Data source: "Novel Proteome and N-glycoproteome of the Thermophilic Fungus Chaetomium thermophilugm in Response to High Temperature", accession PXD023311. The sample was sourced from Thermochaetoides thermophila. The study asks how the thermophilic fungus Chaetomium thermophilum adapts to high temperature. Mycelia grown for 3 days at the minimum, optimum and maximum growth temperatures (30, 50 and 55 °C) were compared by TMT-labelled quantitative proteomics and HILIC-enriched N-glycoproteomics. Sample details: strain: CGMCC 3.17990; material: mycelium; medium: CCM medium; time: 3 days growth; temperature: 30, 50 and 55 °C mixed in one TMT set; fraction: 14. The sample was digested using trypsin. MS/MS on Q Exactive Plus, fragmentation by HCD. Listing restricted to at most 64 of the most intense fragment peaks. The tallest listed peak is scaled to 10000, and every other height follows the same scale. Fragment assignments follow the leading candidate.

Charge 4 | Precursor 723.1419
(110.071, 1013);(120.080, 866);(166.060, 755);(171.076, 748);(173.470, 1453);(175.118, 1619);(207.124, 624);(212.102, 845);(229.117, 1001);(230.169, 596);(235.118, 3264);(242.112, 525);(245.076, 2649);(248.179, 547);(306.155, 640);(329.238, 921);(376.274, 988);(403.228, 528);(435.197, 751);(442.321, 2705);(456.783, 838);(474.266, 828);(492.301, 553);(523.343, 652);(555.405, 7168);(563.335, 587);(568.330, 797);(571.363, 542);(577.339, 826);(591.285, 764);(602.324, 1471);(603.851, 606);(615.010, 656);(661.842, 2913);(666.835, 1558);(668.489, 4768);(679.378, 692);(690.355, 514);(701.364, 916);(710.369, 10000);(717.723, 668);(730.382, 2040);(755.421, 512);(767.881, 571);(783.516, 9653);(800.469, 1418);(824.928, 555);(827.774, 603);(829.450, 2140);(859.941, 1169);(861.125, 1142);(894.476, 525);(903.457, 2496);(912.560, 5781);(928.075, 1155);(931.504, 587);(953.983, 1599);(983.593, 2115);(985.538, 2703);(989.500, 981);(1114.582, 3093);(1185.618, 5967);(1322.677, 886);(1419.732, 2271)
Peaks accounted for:
* 110.071 = immonium H
* 175.118 = y1
* 207.124 = internal-PH-CO
* 229.117 = internal-LD
* 230.169 = intact tag
* 235.118 = internal-PH
* 245.076 = internal-DE
* 306.155 = internal-PHA
* 329.238 = b1
* 403.228 = y3
* 435.197 = internal-PHAE
* 442.321 = b2
* 474.266 = y4
* 555.405 = b3
* 591.285 = internal-PHAEGV
* 602.324 = y5
* 661.842 = y12 2+
* 668.489 = b4
* 701.364 = y13-H2O 2+
* 710.369 = y13 2+
* 730.382 = y6
* 767.881 = y14 2+
* 783.516 = b5
* 829.450 = y7
* 859.941 = y16 2+
* 903.457 = y17 2+
* 912.560 = b6
* 953.983 = y18 2+
* 983.593 = b7
* 985.538 = y9
* 989.500 = y19 2+
* 1114.582 = y10
* 1185.618 = y11
* 1322.677 = y12
* 1419.732 = y13
Candidates:
#1 [TMT6plex]-VLLLDEATSALDPHAEGVVQQALDR (prob. 99%)
Formula: C123[13C]4H210N33[15N]O42; Calculated monoisotopic mass: 2888.5446 Da; Cleavages seen: 21 of 24; Protein match: Uncharacterized protein (CTHT_0072760, G0SG01); Protein positions: 558-582; Protein's organism: Chaetomium thermophilum; Observed mass: 2888.538 Da